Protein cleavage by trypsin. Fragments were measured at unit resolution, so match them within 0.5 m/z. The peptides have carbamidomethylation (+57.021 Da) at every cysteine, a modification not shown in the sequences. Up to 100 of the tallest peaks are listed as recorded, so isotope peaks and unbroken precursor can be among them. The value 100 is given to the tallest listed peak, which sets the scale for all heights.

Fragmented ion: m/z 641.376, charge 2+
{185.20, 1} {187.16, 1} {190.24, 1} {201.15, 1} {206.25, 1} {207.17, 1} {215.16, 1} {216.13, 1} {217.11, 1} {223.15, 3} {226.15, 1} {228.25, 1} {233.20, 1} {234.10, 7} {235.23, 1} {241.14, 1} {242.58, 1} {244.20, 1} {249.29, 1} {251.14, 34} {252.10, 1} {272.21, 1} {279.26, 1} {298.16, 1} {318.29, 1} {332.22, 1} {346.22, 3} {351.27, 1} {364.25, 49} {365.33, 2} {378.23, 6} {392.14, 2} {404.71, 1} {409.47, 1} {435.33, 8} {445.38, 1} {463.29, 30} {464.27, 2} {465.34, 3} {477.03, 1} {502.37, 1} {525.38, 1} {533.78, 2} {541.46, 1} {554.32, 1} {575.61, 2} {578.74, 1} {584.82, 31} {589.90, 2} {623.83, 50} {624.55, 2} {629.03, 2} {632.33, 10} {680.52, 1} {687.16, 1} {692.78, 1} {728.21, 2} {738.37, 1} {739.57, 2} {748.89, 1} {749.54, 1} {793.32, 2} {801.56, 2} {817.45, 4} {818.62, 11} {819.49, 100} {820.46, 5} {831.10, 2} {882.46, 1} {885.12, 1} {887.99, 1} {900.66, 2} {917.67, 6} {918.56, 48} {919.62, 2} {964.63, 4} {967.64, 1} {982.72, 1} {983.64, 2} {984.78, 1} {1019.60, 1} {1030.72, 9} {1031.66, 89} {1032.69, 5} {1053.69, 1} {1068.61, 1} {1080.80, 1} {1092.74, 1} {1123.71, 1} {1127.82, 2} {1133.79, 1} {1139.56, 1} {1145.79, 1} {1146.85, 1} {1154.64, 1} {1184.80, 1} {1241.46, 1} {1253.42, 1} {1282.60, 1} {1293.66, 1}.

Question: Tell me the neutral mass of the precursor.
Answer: 1280.737 Da, i.e. (m/z − 1.00728) × 2.

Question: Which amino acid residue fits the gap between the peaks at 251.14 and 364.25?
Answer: The difference is 113.11, which corresponds to leucine or isoleucine (L/I), residue mass 113.08.

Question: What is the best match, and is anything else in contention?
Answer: LHLVPSGIFYK[Label:13C(6)15N(2)] (prob. 99%)

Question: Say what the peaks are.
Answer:
223.15,a2
234.10,b2-NH3
251.14,b2
346.22,b3-H2O
364.25,b3
365.33,b3 13C
435.33,a4
463.29,b4
464.27,b4 13C
465.34,y3
584.82,y10 2+
632.33,prec-H2O 2+
801.56,y7-H2O
817.45,b8
819.49,y7
820.46,y7 13C
918.56,y8
919.62,y8 13C
964.63,b9
1031.66,y9
1032.69,y9 13C

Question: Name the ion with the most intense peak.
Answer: The peak at m/z 819.49 is the ion y7, which here means the last 7 residues (PSGIFYK), charge 1+.